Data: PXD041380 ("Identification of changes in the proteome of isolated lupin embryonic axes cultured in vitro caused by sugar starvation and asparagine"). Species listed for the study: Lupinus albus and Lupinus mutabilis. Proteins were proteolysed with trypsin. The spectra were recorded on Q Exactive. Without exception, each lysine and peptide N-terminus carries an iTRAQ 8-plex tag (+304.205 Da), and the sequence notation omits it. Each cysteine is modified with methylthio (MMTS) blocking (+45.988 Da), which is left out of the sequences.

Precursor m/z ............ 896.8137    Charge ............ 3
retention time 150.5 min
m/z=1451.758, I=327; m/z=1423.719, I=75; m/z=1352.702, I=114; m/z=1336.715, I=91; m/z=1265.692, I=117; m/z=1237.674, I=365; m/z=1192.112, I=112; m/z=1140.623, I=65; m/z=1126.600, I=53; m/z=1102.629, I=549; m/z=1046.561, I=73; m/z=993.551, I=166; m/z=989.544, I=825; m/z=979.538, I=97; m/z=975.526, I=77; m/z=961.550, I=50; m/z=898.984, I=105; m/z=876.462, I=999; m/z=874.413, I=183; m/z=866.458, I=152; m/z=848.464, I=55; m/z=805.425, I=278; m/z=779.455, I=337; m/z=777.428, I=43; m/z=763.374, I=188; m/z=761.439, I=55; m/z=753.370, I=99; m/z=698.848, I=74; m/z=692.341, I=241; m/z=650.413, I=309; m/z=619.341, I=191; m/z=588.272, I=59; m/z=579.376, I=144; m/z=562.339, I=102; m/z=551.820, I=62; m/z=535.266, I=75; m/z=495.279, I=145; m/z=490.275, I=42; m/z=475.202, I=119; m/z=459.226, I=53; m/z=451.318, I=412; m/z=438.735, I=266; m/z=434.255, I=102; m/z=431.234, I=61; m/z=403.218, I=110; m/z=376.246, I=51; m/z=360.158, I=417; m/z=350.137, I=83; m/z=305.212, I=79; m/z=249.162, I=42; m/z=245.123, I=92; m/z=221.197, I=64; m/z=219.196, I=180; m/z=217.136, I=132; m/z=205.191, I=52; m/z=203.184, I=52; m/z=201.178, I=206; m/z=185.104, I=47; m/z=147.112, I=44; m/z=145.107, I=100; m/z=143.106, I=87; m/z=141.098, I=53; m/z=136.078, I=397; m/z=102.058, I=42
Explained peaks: 876.46 [b5], 989.54 [b6], 1102.63 [b7], 360.16 [int(DPF)], 451.32 [y1], 136.08 [Imm-Y], 1237.67 [y8], 779.46 [y4], 1451.76 [b10], 650.41 [y3], 805.43 [b4], 692.34 [b3], 619.34 [y8^2+], 993.55 [y6], 579.38 [y2], 1265.69 [b8], 1352.70 [y9], 434.26 [b1], 350.14 [int(YAD)], 305.21 [tag ion], 1140.62 [y7], 761.44 [y4-H2O], 848.46 [a5], 459.23 [int(PFDV)], 961.55 [a6], 777.43 [a4]
What it could be:
* EEELALLYADPFDVEAQK (0.99)
Modifications: only the fixed ones
Elemental formula: C108[13C]14H190N26[15N]2O39
Calculated mass: 2687.4155 Da
Explained intensity: 65%
Backbone bonds with an ion: 15 of 17